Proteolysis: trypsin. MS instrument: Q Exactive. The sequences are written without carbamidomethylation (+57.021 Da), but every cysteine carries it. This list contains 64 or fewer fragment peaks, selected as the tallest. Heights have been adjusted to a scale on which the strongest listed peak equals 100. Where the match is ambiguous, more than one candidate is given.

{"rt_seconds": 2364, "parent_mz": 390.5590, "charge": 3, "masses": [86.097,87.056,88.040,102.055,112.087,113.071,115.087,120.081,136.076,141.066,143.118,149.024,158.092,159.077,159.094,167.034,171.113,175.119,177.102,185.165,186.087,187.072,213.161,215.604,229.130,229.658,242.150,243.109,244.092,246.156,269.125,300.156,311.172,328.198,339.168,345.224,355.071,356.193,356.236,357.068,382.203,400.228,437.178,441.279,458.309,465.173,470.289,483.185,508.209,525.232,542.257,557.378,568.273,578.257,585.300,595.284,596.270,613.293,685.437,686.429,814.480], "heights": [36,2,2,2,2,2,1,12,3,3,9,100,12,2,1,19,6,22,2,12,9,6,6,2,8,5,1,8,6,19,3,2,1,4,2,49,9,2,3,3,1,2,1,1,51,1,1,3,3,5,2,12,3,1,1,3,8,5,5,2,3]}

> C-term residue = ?
That is arginine (R).

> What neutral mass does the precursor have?
The neutral mass is 1168.655 Da, from (m/z − 1.00728) × 3.

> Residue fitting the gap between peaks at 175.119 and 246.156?
Observed 71.037, residue mass 71.037, matched to alanine (A).

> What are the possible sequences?
- NAGLEGAVIVAR - 99%

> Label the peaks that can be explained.
mz,ion
86.10,immonium L/I
87.06,a1
102.06,immonium E
112.09,immonium R-NH3
143.12,internal GL-CO
158.09,a2
159.08,internal EG-CO
159.09,a2 M+1
171.11,internal GL
175.12,y1
185.17,internal VI-CO
186.09,b2
187.07,internal EG
213.16,internal VI
229.13,y2-NH3
229.66,y4²⁺
242.15,internal AGL
243.11,b3
246.16,y2
300.16,internal GLE
328.20,y3-NH3
339.17,b4-NH3
345.22,y3
356.19,b4
441.28,y4-NH3
458.31,y4
525.23,b6-NH3
542.26,b6
557.38,y5
585.30,a7
595.28,b7-H2O
596.27,b7-NH3
613.29,b7
685.44,y7
814.48,y8